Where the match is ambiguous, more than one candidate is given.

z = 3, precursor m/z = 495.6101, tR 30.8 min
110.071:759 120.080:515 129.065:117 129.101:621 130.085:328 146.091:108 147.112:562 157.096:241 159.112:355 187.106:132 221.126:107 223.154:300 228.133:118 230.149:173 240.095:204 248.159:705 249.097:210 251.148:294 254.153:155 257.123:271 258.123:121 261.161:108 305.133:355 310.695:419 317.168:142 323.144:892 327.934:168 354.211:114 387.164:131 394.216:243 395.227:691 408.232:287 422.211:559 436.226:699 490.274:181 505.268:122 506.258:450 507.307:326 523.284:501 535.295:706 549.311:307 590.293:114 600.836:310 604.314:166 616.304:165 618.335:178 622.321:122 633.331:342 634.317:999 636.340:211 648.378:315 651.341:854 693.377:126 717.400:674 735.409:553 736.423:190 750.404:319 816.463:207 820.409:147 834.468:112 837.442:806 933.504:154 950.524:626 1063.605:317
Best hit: VGQHILSVQQFTK [0.99]
PTMs: none; Calculated monoisotopic mass: 1483.8147 Da; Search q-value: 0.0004; Protein match: Multifunctional protein CAD (CAD, P27708); Protein positions: 1922-1934; Precursor neutral mass: 1483.808 Da
Peak labels:
ion	m/z
y5-NH3	634.317
internal-GQH	323.144
y5	651.341
y7	837.442
H immonium	110.071
b5	535.295
y2	248.159
internal-GQHI	436.226
y3	395.227
b7-H2O	717.400
y8	950.524
a2	129.101
y1	147.112
b4	422.211
b7	735.409
F immonium	120.080
y4	523.284
y4-NH3	506.258
internal-SV-CO	159.112
y5-H2O	633.331
y1-NH3	130.085
y6	750.404
y9	1063.605
b6	648.378
y10(2+)	600.836
internal-HI-CO	223.154
internal-HI	251.148
internal-QQ	257.123
a4	394.216
b2	157.096
b8-H2O	816.463
y2-H2O	230.149
y8-NH3	933.504
y7-NH3	820.409
y5-H2O(2+)	317.168
internal-SV	187.106
y12(2+)	693.377
y4-H2O	505.268
internal-VQ	228.133

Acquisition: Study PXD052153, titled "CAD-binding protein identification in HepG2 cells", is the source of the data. Sample: Homo sapiens. Conditions of this sample: strain: HepG2; material: cell lysate; genotype: stable expression of FLAG-tagged CAD; treatment: pull-down with bait FLAG-CAD; extract: anti-FLAG M2 affinity purification, on-bead tryptic digest. The peptides result from digestion with trypsin. Mass spectrometer: Q Exactive. Fragmentation method: HCD.